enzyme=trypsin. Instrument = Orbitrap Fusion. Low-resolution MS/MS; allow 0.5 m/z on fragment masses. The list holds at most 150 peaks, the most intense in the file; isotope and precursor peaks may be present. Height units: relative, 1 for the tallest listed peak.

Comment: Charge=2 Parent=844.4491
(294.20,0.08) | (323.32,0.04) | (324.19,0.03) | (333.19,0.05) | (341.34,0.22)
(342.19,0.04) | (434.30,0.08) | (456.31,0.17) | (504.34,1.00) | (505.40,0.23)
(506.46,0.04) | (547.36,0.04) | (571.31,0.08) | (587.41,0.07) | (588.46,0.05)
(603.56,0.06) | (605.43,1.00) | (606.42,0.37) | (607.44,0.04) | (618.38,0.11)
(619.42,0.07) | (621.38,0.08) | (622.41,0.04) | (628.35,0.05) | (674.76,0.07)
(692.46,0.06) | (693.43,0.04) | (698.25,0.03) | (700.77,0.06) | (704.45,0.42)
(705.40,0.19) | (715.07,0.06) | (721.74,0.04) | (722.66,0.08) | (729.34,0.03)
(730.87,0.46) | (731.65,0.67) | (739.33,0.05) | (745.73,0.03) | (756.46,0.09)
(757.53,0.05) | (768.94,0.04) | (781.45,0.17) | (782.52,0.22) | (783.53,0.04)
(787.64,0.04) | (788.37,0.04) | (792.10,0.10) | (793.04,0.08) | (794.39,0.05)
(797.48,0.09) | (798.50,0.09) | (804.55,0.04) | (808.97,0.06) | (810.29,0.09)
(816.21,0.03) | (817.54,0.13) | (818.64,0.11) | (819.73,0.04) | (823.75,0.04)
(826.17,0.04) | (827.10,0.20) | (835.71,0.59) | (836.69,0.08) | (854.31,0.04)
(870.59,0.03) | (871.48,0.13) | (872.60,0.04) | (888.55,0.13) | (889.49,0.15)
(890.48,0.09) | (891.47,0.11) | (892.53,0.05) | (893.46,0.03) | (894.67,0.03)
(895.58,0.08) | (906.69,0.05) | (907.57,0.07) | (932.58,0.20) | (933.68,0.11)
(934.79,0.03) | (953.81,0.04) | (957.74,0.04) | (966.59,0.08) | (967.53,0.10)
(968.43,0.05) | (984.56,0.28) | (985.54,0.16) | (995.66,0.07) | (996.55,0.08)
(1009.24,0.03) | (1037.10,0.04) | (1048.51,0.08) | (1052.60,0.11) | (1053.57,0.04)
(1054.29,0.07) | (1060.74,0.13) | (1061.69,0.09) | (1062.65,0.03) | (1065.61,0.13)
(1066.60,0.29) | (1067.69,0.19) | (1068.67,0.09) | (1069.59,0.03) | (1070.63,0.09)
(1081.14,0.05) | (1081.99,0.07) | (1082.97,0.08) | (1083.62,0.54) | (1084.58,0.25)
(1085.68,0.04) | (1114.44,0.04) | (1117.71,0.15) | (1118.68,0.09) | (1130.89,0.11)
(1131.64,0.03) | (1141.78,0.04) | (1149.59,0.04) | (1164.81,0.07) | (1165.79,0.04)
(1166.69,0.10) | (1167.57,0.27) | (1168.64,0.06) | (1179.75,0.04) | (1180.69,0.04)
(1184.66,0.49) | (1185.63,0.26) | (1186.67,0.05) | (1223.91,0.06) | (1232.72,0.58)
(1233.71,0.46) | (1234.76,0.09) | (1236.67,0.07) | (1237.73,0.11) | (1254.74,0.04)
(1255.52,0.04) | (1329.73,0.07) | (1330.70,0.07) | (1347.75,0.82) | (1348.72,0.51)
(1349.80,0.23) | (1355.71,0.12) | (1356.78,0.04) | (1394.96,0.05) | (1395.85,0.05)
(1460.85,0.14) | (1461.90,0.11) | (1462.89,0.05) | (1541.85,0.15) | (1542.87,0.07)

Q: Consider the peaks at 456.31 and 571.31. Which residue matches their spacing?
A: That is a gap of 115.00, so it matches aspartate (D) (residue mass 115.03).

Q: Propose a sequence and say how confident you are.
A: NLLDDGQDIVTPLFK (almost certain, 99%)

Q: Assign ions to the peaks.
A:
  605.43 y5
  504.34 y4
  1347.75 y12
  835.71 prec-H2O(2+)
  1232.72 y11
  1083.62 b10
  1348.72 y12 13C
  1184.66 b11
  1233.71 y11 13C
  730.87 y13(2+)
  704.45 y6
  606.42 y5 13C
  1066.60 b10-NH3
  984.56 b9
  1167.57 b11-NH3
  1185.63 b11 13C
  1084.58 b10 13C
  505.40 y4 13C
  341.34 b3
  932.58 y8
  705.40 y6 13C
  1067.69 b10-NH3 13C
  456.31 b4
  985.54 b9 13C
  1117.71 y10
  1541.85 b14
  1460.85 y13
  817.54 y7
  871.48 b8
  1060.74 y9
  1065.61 b10-H2O
  1461.90 y13 13C
  933.68 y8 13C
  967.53 b9-NH3
  1166.69 b11-H2O
  1118.68 y10 13C
  1061.69 y9 13C
  756.46 b7
  966.59 b9-H2O
  294.20 y2
  571.31 b5
  1542.87 b14 13C
  1330.70 y12-NH3
  587.41 y5-H2O
  1329.73 y12-H2O
  1168.64 b11-NH3 13C
  739.33 b7-NH3
  628.35 b6
  968.43 b9-NH3 13C
  757.53 b7 13C
  872.60 b8 13C
  323.32 b3-H2O

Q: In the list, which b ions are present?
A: b3, b4, b5, b6, b7, b8, b9, b10, b11 and b14.

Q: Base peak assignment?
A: m/z 605.43 is due to y5, that is, the last 5 residues (TPLFK), charge 1+.